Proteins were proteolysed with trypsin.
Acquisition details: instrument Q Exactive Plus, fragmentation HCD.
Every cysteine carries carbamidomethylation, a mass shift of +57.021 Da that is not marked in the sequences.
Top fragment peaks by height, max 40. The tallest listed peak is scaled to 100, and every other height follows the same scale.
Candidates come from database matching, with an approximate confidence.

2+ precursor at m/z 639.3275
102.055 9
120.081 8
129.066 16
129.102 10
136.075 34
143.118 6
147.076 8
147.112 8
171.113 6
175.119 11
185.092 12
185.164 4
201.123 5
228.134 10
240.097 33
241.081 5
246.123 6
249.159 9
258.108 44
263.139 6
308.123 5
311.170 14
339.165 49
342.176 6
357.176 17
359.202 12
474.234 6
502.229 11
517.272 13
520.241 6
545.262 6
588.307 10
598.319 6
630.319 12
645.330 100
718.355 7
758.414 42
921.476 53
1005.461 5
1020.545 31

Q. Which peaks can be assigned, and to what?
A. y7 at 645.330 | y9 at 921.476 | b3-H2O at 339.165 | b2 at 258.108 | y8 at 758.414 | Y immonium at 136.075 | b2-H2O at 240.097 | y10 at 1020.545 | b3 at 357.176 | internal GA at 129.066 | y5 at 517.272 | internal PS at 185.092 | p-H2O^2 at 630.319 | y3 at 359.202 | y1 at 175.119 | b4-H2O at 502.229 | y6 at 588.307 | internal QV at 228.134 | a1 at 102.055 | internal VY at 263.139 | internal IG at 171.113 | y3-NH3 at 342.176 | b4 at 520.241 | internal IG-CO at 143.118 | b2-NH3 at 241.081

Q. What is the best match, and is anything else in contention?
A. EQVYIGAGTPSR
Estimated probability: 0.99

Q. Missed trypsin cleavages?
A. No missed sites.

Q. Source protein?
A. Protein CMSS1 (Mp_3g10980, A0AAF6AZJ5), residues 184 to 195 (shared; other genes: 1).

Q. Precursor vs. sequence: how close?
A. The calculated value is m/z 639.3279, and the resulting error is -0.6 ppm.

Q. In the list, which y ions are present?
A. y1, y3, y5, y6, y7, y8, y9 and y10.